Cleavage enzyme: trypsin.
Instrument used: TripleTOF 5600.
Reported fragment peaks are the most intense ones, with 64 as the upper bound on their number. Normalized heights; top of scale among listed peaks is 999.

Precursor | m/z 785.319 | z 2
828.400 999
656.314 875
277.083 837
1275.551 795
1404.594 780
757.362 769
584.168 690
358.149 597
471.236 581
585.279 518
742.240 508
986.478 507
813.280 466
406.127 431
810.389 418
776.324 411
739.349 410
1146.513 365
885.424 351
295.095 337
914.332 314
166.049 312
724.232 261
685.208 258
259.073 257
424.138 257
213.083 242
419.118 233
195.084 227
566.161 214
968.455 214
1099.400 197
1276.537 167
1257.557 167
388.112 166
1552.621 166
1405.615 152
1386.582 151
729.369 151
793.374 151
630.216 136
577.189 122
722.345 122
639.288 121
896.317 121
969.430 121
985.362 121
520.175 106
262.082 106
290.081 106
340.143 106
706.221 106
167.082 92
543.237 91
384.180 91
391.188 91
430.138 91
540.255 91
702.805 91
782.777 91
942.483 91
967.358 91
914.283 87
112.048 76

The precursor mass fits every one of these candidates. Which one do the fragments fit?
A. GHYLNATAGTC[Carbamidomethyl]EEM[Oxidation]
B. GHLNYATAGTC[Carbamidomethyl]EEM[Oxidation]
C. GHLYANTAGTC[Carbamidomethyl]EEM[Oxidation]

Answer A: GHYLNATAGTC[Carbamidomethyl]EEM[Oxidation]. b and y ions that find a matching peak: 22 for A, 19 for B and 19 for C.

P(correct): 99%
Ion assignments: 828.40 b8, 656.31 b6, 277.08 y2-H2O, 1275.55 b12, 1404.59 b13, 757.36 b7, 584.17 y4, 358.15 b3, 471.24 b4, 585.28 b5, 742.24 y6, 986.48 b10, 813.28 y7, 406.13 y3-H2O, 810.39 b8-H2O, 776.32 precursor-H2O++, 739.35 b7-H2O, 1146.51 b11, 885.42 b9, 295.10 y2, 914.33 y8, 724.23 y6-H2O, 685.21 y5, 424.14 y3, 195.08 b2, 566.16 y4-H2O, 968.46 b10-H2O, 1099.40 y10, 1386.58 b13-H2O, 729.37 a7, 639.29 b6-NH3, 896.32 y8-H2O, 969.43 b10-NH3, 985.36 y9, 520.18 y4-CH4SO, 290.08 C[Carbamidomethyl]E internal, 340.14 b3-H2O, 702.81 b13++, 967.36 y9-H2O